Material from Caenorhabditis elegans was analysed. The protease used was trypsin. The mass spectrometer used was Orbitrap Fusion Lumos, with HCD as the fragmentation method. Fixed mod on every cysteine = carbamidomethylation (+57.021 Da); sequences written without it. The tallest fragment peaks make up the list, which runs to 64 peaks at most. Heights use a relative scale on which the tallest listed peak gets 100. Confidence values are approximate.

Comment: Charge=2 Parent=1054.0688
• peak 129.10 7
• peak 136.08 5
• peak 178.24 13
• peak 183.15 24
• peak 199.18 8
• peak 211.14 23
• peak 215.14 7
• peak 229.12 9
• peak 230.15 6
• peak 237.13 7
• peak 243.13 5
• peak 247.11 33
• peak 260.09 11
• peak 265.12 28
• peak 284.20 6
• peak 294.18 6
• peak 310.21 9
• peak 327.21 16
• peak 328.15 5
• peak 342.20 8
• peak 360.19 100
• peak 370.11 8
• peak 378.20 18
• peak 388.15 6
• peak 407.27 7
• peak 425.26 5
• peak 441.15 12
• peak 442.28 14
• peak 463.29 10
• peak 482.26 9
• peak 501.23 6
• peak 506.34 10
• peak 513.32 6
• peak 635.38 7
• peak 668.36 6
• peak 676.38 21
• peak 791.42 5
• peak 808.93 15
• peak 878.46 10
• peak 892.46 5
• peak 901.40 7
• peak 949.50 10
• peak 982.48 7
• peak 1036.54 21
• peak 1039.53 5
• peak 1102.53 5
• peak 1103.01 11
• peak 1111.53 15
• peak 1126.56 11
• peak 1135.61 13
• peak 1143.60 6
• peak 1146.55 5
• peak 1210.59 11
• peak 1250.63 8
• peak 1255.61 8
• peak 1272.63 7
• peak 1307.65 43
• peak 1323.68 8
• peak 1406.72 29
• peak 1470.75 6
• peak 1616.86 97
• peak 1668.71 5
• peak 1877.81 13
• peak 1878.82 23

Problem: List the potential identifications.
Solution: YTIIPIVGDVSANEEVLFK - confident, 99%

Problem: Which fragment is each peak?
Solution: {"129.10": "y1-H2O", "136.08": "imm. Y", "183.15": "internal IP-CO", "211.14": "internal IP", "215.14": "internal TI", "229.12": "internal EV", "237.13": "a2", "247.11": "b2-H2O", "265.12": "b2", "294.18": "y2", "310.21": "internal PIV", "342.20": "internal EVL", "360.19": "b3-H2O", "378.20": "b3", "407.27": "y3", "482.26": "internal PIVGD", "506.34": "y4", "635.38": "y5", "808.93": "y15^2", "878.46": "y7", "949.50": "y8", "1036.54": "y9", "1135.61": "y10", "1250.63": "y11", "1307.65": "y12", "1406.72": "y13", "1616.86": "y15"}